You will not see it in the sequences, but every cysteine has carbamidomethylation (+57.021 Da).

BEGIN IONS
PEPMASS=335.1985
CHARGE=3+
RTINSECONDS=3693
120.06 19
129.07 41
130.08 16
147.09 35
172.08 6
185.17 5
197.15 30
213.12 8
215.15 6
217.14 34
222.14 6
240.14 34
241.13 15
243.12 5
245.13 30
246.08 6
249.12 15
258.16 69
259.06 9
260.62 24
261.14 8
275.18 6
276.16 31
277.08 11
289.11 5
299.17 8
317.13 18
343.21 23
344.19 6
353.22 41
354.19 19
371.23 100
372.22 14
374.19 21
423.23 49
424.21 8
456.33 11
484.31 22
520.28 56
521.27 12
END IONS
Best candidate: KEILPFEK
Estimated probability: 99%
Modifications: none; Elemental formula: C48H78N10O13; Theoretical neutral mass: 1002.5750 Da; Precursor error: -1.3 ppm; Bonds covered: 6 of 7; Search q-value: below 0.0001; Source protein: SAFB-like transcription modulator (SLTM, Q9NWH9); Position in protein: 602-609; Organism: Homo sapiens; Precursor neutral mass: 1002.574 Da; Residues whose order the peaks leave open: K1-E2
Fragment matches: [(120.06, "immonium F"), (129.07, "y(1)-H2O+"), (147.09, "y(1)+"), (240.14, "b(2)-H2O+"), (243.12, "b(4)++"), (258.16, "b(2)+"), (260.62, "y(4)++"), (276.16, "y(2)+"), (317.13, "y(5)++"), (343.21, "a(3)+"), (353.22, "b(3)-H2O+"), (371.23, "b(3)+"), (372.22, "b(3)+ M+1"), (374.19, "y(6)++"), (423.23, "y(3)+"), (424.21, "y(3)+ M+1"), (484.31, "b(4)+"), (520.28, "y(4)+"), (521.27, "y(4)+ M+1")]

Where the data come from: The analysed material came from Homo sapiens. For digestion, trypsin was used. Note that the data were acquired on Orbitrap Fusion Lumos with HCD fragmentation. Fragment m/z values are accurate only to about 0.5.